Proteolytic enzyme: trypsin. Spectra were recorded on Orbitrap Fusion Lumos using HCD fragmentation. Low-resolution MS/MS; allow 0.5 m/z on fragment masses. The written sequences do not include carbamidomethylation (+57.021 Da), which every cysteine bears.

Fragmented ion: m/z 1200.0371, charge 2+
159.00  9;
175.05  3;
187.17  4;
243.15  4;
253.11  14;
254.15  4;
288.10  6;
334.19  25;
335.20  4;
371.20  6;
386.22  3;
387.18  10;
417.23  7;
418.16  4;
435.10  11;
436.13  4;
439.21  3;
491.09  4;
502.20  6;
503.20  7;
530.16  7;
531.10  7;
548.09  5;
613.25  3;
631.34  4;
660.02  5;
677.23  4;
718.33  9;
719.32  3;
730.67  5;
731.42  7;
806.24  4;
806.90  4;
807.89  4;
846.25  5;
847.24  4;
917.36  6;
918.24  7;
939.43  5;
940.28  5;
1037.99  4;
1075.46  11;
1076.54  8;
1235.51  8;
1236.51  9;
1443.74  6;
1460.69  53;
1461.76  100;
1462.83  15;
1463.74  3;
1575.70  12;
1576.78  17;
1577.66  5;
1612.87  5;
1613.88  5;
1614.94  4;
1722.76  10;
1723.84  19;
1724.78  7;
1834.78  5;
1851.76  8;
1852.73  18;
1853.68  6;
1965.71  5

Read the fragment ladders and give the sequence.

Since the precursor at m/z 1200.0371 has charge 2+, its neutral mass is 2398.060 Da.

The y-ion series, read from the C-terminus, with a start of 19.018 (water plus a proton):
y1 175.05: +156.03 = R
y2 288.10: +113.05 = L/I
y3 387.18: +99.08 = V
y4 502.20: +115.02 = D
y5 631.34: +129.14 = E
y6 718.33: +86.99 = S
y7 846.25: +127.92 = K/Q
y8 917.36: +71.11 = A
y10 1075.46: +158.10 = possibly A + S, or G + T (order not shown)
y11 1235.51: +160.05 = C(+57.02)
y13 1460.69: +225.18 = possibly K/Q + P (order not shown)
y14 1575.70: +115.01 = D
y15 1722.76: +147.06 = F
y16 1851.76: +129.00 = E
Intact peptide (MH+) less the final y ion: 547.31 = a gap, left open

Here is the b series, read from the N-terminus and starting from a proton (1.007):
b2 334.19: +333.18 = possibly F + W, or M(+15.99) + W (order not shown)
b3 435.10: +100.91 = T
b4 548.09: +112.99 = L/I
b5 677.23: +129.14 = E
b7 939.43: +262.20 = possibly D + F, or D + M(+15.99), or M + M, or V + Y (order not shown)

Together the steps give [gap 333.18]TLEFD[gap 225.18]C[gap 158.10]A(K/Q)SEDVLR, with each open stretch written as its mass. L = Leu or Ile.

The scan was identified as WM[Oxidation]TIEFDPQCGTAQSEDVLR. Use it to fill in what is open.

The gap of 333.18 is WM[Oxidation], calculated 333.115.
The gap of 225.18 is PQ, calculated 225.111.
The gap of 158.10 is GT, calculated 158.069.
Its calculated mass is 2398.057 Da, and the precursor gives 2398.060.

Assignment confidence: 0.99
Interpreted peaks: 175.05: y1, 288.10: y2, 387.18: y3, 502.20: y4, 631.34: y5, 718.33: y6, 846.25: y7, 917.36: y8, 1075.46: y10, 1235.51: y11, 1460.69: y13, 1575.70: y14, 1722.76: y15, 1851.76: y16, 334.19: b2, 435.10: b3, 548.09: b4, 677.23: b5, 939.43: b7, 613.25: y5-18, 1443.74: y13-17, 1834.78: y16-17, 417.23: b3-18, 530.16: b4-18, 806.24: b6-18, 436.13: b3 13C, 719.32: y6 13C, 847.24: y7 13C, 1076.54: y10 13C